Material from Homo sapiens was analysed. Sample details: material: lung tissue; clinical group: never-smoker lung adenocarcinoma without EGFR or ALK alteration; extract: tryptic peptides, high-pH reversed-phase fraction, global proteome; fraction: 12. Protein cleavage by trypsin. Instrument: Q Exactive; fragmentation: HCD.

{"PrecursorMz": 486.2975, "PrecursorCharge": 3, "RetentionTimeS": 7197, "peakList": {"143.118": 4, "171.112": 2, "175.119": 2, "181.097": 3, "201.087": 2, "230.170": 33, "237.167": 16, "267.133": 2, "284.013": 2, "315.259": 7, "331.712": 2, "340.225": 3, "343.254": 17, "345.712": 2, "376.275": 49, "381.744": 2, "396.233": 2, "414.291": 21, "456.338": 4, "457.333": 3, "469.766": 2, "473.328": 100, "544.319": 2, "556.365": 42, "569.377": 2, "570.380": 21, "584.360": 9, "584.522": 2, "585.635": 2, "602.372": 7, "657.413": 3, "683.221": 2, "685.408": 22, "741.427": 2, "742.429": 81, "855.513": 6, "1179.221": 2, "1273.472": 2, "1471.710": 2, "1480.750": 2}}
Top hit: [TMT6plex]-LAAAEGLEPK[TMT6plex] (very high, 99%)
Monoisotopic mass: 1455.8703 Da
Explained intensity: 86%
Order taken from the database: none
Marked peaks: y1 376.275, y2 473.328, y2^2 237.167, y3 602.372, b1 343.254, b2 414.291, b4 556.365, b5 685.408, b6 742.429, b7 855.513, y3-18 584.360, a1 315.259, a3 457.333, a5 657.413, internal-GL-28 143.118, internal-GL 171.112, internal-AE 201.087, whole tag 230.170